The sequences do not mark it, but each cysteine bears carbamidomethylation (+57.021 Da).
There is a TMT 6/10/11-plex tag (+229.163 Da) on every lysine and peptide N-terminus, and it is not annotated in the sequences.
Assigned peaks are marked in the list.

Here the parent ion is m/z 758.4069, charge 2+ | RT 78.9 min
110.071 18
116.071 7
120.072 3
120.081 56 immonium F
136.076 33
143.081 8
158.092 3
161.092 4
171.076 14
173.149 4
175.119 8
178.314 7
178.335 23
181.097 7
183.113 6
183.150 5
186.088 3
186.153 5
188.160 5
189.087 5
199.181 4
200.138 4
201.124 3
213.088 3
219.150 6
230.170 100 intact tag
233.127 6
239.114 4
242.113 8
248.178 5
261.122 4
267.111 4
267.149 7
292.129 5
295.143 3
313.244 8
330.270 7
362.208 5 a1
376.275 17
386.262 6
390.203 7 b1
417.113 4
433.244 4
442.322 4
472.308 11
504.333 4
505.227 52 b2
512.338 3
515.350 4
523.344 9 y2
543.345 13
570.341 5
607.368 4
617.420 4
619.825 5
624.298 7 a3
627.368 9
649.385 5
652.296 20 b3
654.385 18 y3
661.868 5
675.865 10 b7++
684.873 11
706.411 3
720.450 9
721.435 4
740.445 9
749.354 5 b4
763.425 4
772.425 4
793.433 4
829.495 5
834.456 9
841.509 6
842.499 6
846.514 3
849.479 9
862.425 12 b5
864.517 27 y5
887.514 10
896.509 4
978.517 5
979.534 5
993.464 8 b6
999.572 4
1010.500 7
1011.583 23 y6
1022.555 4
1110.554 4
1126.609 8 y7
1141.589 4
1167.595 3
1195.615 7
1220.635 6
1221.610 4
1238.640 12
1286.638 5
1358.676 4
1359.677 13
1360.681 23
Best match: CDFPIMKF, confident, 99%
PTMs: only the fixed ones
Molecular formula: C65[13C]8H112N12[15N]2O16S2
Theoretical neutral mass: 1514.8031 Da
Error: -2.6 ppm
Backbone bonds with an ion: 7 of 7
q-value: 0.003
Taxon: Homo sapiens
Precursor neutral mass: 1514.799 Da
Cleavage: one end was not made by the enzyme
Residues the ladder does not order: none

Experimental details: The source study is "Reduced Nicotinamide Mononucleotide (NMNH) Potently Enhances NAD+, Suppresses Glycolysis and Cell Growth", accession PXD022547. The biological source of the sample is Homo sapiens. Recorded for this sample: material: cultured cells. Digestion enzyme: trypsin. Fragment spectra were generated by HCD and measured on Orbitrap Fusion Lumos.